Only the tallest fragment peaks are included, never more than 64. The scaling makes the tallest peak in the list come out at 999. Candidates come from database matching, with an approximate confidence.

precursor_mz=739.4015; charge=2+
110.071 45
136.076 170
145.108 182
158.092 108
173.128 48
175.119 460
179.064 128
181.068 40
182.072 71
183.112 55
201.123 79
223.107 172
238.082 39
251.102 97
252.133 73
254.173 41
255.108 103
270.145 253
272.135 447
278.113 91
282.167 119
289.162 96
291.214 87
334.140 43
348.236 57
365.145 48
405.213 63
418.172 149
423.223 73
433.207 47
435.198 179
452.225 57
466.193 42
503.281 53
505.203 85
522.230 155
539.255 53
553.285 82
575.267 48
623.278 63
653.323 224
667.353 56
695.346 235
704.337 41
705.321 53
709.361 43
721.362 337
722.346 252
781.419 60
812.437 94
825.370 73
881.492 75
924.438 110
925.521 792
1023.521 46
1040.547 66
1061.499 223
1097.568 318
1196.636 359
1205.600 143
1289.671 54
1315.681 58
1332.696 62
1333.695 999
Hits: none found

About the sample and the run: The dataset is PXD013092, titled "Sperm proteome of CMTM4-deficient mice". Sample from Mus musculus. Sample details: material: sperm; itraq mix: Cmtm4 knockout and wild type. Protease for the digest: trypsin. Acquisition instrument: Q Exactive.